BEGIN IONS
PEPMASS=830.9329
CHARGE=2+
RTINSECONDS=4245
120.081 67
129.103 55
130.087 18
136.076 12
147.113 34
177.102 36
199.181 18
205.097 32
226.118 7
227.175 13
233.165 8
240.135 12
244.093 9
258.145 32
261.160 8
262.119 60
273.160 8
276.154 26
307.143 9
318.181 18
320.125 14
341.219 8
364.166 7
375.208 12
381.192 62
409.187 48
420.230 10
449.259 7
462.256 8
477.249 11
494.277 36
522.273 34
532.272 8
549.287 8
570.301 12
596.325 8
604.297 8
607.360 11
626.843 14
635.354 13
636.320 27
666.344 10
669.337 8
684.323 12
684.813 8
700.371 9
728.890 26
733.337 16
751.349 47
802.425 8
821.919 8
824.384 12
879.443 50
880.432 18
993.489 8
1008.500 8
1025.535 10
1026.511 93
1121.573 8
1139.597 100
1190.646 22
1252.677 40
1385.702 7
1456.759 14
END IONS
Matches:
#1 GFGFILFKDSSSVEK, secure
Modifications: none; Theoretical neutral mass: 1659.8508 Da; Mass error: +0.3 ppm; Taxon: Mus musculus; Neutral mass: 1659.851 Da; Stretches of unproven order: S12-V13
Peaks accounted for: 120.081 is immonium F | 129.103 is y1-H2O+ | 130.087 is y1-NH3+ | 147.113 is y1+ | 177.102 is a2+ | 199.181 is int IL-CO | 205.097 is b2+ | 227.175 is int IL | 233.165 is int FI-CO | 258.145 is y2-H2O+ | 261.160 is int FI | 262.119 is b3+ | 276.154 is y2+ | 318.181 is int GFI | 381.192 is a4+ | 409.187 is b4+ | 462.256 is y4+ | 494.277 is a5+ | 522.273 is b5+ | 549.287 is y5+ | 570.301 is y10++ | 607.360 is a6+ | 626.843 is y11++ | 635.354 is b6+ | 636.320 is y6+ | 700.371 is y12++ | 728.890 is y13++ | 733.337 is y7-H2O+ | 751.349 is y7+ | 802.425 is y14++ | 821.919 is prec-H2O++ | 879.443 is y8+ | 1025.535 is b9+ | 1026.511 is y9+ | 1121.573 is y10-H2O+ | 1139.597 is y10+ | 1252.677 is y11+ | 1385.702 is b13+ | 1456.759 is y13+

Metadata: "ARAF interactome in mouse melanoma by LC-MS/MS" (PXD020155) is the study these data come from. The sample under study is from Mus musculus. Sample conditions: strain: NRAS-mutated mouse melanoma cells; material: cultured melanoma cells; medium: HAM F-12 with 10% fetal bovine serum; extract: anti-ARAF immunoprecipitation, on-bead tryptic digest. Protease: trypsin. The mass spectrometer used was Q Exactive HF-X, with HCD as the fragmentation method.